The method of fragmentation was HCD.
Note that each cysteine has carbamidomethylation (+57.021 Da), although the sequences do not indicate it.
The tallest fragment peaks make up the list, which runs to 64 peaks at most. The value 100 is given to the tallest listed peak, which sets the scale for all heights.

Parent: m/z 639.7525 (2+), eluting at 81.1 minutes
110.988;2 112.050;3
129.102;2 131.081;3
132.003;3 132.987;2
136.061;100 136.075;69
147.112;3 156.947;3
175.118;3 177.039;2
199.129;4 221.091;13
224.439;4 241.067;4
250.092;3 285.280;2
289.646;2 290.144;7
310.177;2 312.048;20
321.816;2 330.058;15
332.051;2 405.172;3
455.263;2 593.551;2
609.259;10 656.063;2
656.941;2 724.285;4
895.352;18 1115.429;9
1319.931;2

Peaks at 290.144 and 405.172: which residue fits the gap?
Observed difference: 115.028. Matching residue: aspartate (D). Residue mass: 115.027.

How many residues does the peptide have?
11 residues.

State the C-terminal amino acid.
Arginine, symbol R.

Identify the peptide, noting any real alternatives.
1. YGYGNDGFDDR | high

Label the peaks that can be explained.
{"175.118": "y1", "290.144": "y2", "405.172": "y3", "609.259": "y5", "724.285": "y6", "895.352": "y8", "1115.429": "y10", "221.091": "b2", "136.075": "Y immonium"}